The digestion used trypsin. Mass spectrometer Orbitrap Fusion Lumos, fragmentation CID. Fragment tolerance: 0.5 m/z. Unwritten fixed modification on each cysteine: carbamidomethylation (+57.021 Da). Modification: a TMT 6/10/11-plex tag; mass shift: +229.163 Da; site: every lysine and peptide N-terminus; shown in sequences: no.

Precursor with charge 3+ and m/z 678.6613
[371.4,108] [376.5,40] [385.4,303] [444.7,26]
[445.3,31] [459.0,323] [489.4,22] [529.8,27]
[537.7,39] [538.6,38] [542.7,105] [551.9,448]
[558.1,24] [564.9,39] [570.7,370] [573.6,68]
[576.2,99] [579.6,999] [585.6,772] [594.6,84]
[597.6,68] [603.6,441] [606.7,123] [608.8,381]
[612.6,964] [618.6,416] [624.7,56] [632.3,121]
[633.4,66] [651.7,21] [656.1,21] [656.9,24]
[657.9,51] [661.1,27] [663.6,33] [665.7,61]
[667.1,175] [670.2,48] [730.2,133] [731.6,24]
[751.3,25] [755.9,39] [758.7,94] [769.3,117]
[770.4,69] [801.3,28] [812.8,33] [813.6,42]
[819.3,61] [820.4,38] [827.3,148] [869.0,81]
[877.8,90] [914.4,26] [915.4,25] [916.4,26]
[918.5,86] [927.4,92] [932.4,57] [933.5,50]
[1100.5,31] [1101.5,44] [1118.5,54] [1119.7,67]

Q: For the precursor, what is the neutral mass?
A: 2032.962 Da, found by subtracting 1.00728 from the m/z and multiplying the difference by 3.

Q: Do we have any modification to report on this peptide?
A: No, there is none to report.

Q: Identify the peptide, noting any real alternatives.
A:
1. TWDHFWLNEGHTVY, probability 99%

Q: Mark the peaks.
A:
- 585.6: b12 3+
- 551.9: b6 2+ or b11 3+
- 618.6: b13 3+
- 459.0: b5 2+
- 385.4: b4 2+
- 827.3: b11 2+
- 730.2: b9 2+
- 632.3: b3
- 769.3: b4
- 576.2: y5
- 758.7: b10 2+
- 927.4: b13 2+
- 877.8: b12 2+
- 770.4: b4 M+1
- 819.3: y7
- 932.4: y8
- 1118.5: y9
- 820.4: y7 M+1
- 916.4: b5
- 489.4: a2

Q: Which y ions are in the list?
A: y5, y7, y8 and y9.

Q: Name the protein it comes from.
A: Leukotriene A-4 hydrolase (LTA4H, P09960), residues 311 to 324.

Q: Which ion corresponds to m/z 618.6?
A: Ion b13 3+ is the peak at m/z 618.6: the first 13 residues (TWDHFWLNEGHTV), charge 3+.

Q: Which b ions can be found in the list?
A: b3, b4, b5, b9, b10, b11, b12 and b13.